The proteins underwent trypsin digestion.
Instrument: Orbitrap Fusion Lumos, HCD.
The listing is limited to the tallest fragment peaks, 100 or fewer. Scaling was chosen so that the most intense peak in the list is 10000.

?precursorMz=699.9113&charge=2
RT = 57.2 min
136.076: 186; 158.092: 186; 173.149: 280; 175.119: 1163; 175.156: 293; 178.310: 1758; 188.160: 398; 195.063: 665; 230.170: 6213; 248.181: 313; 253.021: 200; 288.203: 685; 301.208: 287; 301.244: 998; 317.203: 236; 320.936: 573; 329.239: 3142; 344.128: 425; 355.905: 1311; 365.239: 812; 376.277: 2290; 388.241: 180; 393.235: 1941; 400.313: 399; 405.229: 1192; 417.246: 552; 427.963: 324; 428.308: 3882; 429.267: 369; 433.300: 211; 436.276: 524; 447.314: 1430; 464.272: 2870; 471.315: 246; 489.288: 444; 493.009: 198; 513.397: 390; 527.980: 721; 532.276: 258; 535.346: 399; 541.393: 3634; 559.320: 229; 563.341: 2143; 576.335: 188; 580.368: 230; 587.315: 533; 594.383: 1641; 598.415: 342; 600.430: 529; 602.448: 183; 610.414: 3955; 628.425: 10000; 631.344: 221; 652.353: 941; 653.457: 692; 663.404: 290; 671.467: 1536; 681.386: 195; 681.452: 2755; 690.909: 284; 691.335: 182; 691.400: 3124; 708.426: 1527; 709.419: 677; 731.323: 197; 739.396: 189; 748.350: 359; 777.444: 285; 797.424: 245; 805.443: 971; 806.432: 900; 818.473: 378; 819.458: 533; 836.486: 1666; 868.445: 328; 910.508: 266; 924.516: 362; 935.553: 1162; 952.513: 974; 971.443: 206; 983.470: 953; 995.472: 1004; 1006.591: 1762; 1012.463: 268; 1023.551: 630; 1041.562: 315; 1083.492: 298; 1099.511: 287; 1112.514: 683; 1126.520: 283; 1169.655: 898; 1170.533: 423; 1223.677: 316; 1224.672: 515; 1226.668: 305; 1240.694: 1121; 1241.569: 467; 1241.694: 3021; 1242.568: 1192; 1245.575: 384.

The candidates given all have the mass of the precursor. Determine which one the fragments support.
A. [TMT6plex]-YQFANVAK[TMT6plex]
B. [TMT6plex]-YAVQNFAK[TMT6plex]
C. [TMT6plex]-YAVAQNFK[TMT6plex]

B, peptide [TMT6plex]-YAVQNFAK[TMT6plex]. The matched b and y ions number 7 for A, 14 for B and 8 for C.

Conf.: near certain, 99%
Interpreted peaks: 376.277 = y1; 447.314 = y2; 594.383 = y3; 708.426 = y4; 836.486 = y5; 935.553 = y6; 1006.591 = y7; 393.235 = b1; 464.272 = b2; 563.341 = b3; 691.400 = b4; 805.443 = b5; 952.513 = b6; 1023.551 = b7; 819.458 = y5-NH3; 365.239 = a1; 436.276 = a2; 535.346 = a3; 663.404 = a4; 777.444 = a5; 924.516 = a6; 690.909 = precursor-H2O++; 136.076 = immonium Y; 230.170 = cleaved tag